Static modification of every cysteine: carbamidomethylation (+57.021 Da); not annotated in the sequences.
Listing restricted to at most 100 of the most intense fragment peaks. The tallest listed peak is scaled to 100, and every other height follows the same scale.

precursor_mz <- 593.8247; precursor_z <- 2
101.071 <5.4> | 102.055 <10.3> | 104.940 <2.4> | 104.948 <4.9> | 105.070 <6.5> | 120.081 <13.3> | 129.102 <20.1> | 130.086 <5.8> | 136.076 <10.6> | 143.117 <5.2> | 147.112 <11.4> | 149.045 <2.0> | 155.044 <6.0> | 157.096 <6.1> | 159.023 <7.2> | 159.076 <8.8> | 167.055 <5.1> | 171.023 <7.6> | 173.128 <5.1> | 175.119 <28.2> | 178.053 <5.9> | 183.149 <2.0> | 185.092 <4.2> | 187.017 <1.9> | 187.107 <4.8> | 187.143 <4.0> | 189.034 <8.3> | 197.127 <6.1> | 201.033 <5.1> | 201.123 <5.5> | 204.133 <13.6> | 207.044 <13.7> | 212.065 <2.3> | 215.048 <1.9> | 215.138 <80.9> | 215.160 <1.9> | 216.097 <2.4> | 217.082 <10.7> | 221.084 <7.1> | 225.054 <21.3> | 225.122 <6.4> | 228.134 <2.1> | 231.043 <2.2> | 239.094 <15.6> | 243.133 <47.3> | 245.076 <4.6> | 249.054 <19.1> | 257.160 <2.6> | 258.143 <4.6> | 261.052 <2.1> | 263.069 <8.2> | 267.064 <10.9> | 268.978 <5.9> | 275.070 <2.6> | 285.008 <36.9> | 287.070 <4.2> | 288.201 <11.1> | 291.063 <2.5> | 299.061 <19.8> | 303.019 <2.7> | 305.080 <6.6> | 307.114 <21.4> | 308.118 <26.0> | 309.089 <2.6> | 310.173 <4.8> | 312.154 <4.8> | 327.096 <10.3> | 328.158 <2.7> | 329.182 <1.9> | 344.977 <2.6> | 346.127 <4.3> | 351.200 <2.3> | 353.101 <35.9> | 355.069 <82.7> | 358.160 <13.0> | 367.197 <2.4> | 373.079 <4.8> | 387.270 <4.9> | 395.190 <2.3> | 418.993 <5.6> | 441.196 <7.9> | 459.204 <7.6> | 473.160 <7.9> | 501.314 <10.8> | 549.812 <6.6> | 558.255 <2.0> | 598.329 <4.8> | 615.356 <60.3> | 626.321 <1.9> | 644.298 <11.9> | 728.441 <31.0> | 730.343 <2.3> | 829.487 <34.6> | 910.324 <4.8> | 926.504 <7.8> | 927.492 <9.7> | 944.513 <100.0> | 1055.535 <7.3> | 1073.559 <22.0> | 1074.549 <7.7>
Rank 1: LEDTINNVIR (prob. 99%)
Cleavages seen: 9 of 9
From protein: Phox domain-containing protein (vps5, Q86IF6)
Organism: Dictyostelium discoideum
Residues the ladder does not order: none
Fragment assignments: 175.119 y1, 288.201 y2, 387.270 y3, 501.314 y4, 615.356 y5, 728.441 y6, 829.487 y7, 944.513 y8, 1073.559 y9, 243.133 b2, 358.160 b3, 459.204 b4, 598.329 y5-NH3, 926.504 y8-H2O, 927.492 y8-NH3, 1055.535 y9-H2O, 225.122 b2-H2O, 441.196 b4-H2O, 215.138 a2, 217.082 internal-DT, 228.134 internal-IN, 245.076 internal-ED, 328.158 internal-NNV, 329.182 internal-TIN, 346.127 internal-EDT, 102.055 Imm-E

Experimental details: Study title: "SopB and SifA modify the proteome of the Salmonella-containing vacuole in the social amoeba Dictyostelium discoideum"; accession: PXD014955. The study covers Dictyostelium discoideum and Salmonella enterica subsp. enterica serovar Typhimurium str. 14028S. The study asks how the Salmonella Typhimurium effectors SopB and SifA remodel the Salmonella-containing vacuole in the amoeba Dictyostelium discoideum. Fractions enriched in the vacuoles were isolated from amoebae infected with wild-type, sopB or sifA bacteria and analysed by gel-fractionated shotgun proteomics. Experimental condition: fraction: gel slice 4. Digestion enzyme: trypsin. MS2 spectra: HCD, acquired on Q Exactive.